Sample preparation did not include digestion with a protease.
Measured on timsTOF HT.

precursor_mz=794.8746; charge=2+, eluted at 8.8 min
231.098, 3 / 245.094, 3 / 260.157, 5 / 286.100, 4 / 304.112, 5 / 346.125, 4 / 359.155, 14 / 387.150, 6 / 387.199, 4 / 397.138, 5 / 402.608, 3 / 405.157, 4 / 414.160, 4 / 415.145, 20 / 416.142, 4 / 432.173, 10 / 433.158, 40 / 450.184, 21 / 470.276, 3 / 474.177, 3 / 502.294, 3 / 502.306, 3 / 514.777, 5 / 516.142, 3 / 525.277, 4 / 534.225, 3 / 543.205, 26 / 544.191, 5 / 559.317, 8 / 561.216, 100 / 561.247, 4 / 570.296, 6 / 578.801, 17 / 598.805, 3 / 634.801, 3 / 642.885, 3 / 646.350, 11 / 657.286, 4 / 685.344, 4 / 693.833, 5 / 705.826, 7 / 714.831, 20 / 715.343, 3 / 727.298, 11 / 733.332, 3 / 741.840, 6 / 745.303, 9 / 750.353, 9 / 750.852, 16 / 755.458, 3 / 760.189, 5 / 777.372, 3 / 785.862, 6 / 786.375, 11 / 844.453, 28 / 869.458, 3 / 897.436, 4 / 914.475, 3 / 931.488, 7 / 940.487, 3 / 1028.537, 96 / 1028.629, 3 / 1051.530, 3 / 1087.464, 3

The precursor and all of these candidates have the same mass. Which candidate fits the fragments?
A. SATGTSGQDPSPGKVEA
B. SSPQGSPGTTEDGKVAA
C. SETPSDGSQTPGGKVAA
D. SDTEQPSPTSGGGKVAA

Choice D, SDTEQPSPTSGGGKVAA. The b and y ion matches total 1 for A, 3 for B, 5 for C and 17 for D.

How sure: very high
Peak labels: 260.157 y3, 502.294 y6, 559.317 y7, 646.350 y8, 844.453 y10, 931.488 y11, 1028.537 y12, 514.777 y12(2+), 578.801 y13(2+), 693.833 y15(2+), 304.112 b3, 433.158 b4, 561.216 b5, 745.303 b7, 1087.464 b11, 714.831 b15(2+), 750.353 b16(2+), 914.475 y11-NH3, 570.296 y13-NH3(2+), 634.801 y14-NH3(2+), 685.344 y15-NH3(2+), 286.100 b3-H2O, 415.145 b4-H2O, 543.205 b5-H2O, 544.191 b5-NH3, 727.298 b7-H2O, 705.826 b15-H2O(2+), 741.840 b16-NH3(2+), 785.862 p-H2O(2+), 786.375 p-NH3(2+), 231.098 internal-TE, 346.125 internal-DTE, 359.155 internal-TEQ, 750.852 b16(2+) isotope